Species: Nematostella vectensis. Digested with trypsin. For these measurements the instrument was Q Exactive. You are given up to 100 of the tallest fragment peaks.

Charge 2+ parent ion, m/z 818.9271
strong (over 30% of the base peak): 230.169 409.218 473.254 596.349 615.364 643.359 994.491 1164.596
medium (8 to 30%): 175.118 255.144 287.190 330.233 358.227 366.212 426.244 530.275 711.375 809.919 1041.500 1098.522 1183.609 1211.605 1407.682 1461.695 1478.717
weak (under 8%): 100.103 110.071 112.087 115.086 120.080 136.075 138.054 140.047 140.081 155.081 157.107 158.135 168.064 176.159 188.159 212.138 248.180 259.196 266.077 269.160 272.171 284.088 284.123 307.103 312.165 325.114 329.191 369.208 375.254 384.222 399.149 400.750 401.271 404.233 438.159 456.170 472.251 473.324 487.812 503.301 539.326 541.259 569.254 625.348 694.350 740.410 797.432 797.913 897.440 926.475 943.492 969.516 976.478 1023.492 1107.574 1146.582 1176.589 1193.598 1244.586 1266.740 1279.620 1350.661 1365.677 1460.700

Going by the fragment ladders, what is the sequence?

Precursor m/z 818.9271 at 2+ works out to 1635.840 Da neutral mass.

From the C-terminus, the y series, with water plus one proton (19.018) as its origin:
y1 175.118: +156.100 = R
y2 272.171: +97.053 = P
y3 329.191: +57.020 = G
y4 426.244: +97.053 = P
y5 539.326: +113.082 = L/I
y6 596.349: +57.023 = G
y7 711.375: +115.026 = D
y(n) 897.440: +186.065 = maybe W, or A + D, or E + G; order not shown
y(n) 994.491: +97.051 = P
y(n) 1107.574: +113.083 = L/I
y(n) 1164.596: +57.022 = G
y(n) 1279.620: +115.024 = D
y(n) 1350.661: +71.041 = A
Between the last y ion and the whole peptide (MH+): 286.19 = G with the terminal +229.16

The b ladder begins at 1.007 (a proton) and is read from the N-terminus:
b1 287.190: +286.183 = G with the terminal +229.16
b2 358.227: +71.037 = A
b3 473.254: +115.027 = D
b4 530.275: +57.021 = G
b5 643.359: +113.084 = L/I
b6 740.410: +97.051 = P
b7 797.432: +57.022 = G
b8 926.475: +129.043 = E
b9 1041.500: +115.025 = D
b10 1098.522: +57.022 = G
b11 1211.605: +113.083 = L/I
b13 1365.677: +154.072 = maybe G + P; order not shown
Gap between the last b ion and the whole peptide (MH+, less water): 253.16 = maybe P + R; order not shown

The sequence assigned to this spectrum is (tmt)-GADGLPGEDGIPGPR, and its computed mass is 1635.842 Da. The mass differences alone cannot distinguish L from I.

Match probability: 0.99
Peaks accounted for: {"y6": 596.349, "b3": 473.254, "y12": 1164.596, "b5": 643.359, "y4-NH3": 409.218, "y10": 994.491, "a5": 615.364, "cleaved tag": 230.169, "b9": 1041.500, "y4": 426.244, "b4": 530.275, "b10": 1098.522, "b11": 1211.605, "y2-NH3": 255.144, "a11": 1183.609, "y7": 711.375, "b1": 287.190, "p-H2O(2+)": 809.919, "b2": 358.227, "y1": 175.118, "a2": 330.233, "y3-NH3": 312.165, "y13": 1279.620, "b8": 926.475, "int(PGED)": 399.149, "y2": 272.171, "int(PGEDG)": 456.170, "int(PG)": 155.081, "y9": 897.440, "immonium R-NH3": 112.087, "y11": 1107.574, "y14": 1350.661, "a1": 259.196, "b7": 797.432, "int(PGE)": 284.123, "int(PGEDGI)": 569.254, "y5": 539.326, "b9-H2O": 1023.492, "y7-NH3": 694.350, "y10-H2O": 976.478, "y1-H2O": 157.107, "b13": 1365.677, "y3": 329.191, "y12-H2O": 1146.582, "b6": 740.410, "b11-H2O": 1193.598, "b5-H2O": 625.348}